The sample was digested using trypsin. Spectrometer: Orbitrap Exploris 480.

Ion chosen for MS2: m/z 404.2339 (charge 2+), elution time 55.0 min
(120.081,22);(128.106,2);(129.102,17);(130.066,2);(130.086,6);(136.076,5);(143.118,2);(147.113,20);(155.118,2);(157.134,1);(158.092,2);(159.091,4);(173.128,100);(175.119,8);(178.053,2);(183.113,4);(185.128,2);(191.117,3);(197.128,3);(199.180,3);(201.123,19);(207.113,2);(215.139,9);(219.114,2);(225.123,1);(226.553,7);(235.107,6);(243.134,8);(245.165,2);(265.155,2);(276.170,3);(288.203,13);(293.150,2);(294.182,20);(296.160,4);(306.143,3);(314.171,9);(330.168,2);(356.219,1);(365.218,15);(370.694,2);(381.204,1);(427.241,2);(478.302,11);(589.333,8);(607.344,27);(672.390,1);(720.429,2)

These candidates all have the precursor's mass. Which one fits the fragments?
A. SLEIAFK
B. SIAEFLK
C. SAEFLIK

SLEIAFK, choice A. Matched b and y fragment ions: 8 for A, 4 for B and 2 for C.

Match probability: 99%
Matched peaks: 120.081 imm F; 129.102 y(1)-18; 130.086 y(1)-17; 147.113 y(1); 157.134 internal IA-28; 173.128 a(2); 183.113 b(2)-18; 185.128 internal IA; 191.117 internal AF-28; 201.123 b(2); 215.139 internal LE-28; 219.114 internal AF; 225.123 internal LE-18; 243.134 internal LE; 276.170 y(2)-18; 294.182 y(2); 296.160 internal EIA-18; 314.171 internal EIA; 330.168 b(3); 356.219 internal LEI; 365.218 y(3); 478.302 y(4); 589.333 y(5)-18; 607.344 y(5); 720.429 y(6)